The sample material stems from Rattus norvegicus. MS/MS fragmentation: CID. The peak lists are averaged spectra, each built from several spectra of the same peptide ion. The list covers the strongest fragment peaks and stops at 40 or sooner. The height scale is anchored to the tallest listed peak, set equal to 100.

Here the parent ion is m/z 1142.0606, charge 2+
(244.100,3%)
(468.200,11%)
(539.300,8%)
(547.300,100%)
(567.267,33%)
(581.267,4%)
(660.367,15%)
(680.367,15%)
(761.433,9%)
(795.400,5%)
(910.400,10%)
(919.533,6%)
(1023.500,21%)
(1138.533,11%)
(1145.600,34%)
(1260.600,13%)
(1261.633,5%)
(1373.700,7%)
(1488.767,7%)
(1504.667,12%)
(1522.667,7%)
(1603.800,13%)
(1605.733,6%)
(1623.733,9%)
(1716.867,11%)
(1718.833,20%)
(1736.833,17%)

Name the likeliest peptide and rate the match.
1. Q[-17.0265]LENVLDDLDPESATLPAGFR [99%]

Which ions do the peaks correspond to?
468.20 = b4+, 547.30 = y5+, 567.27 = b5+, 660.37 = y6+, 680.37 = b6+, 761.43 = y7+, 795.40 = b7+, 910.40 = b8+, 919.53 = y9+, 1023.50 = b9+, 1138.53 = b10+, 1145.60 = y11+, 1260.60 = y12+, 1373.70 = y13+, 1488.77 = y14+, 1504.67 = b14-H2O+, 1522.67 = b14+, 1603.80 = y15+, 1605.73 = b15-H2O+, 1623.73 = b15+, 1716.87 = y16+, 1718.83 = b16-H2O+, 1736.83 = b16+

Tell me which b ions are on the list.
b4, b5, b6, b7, b8, b9, b10, b14, b15 and b16.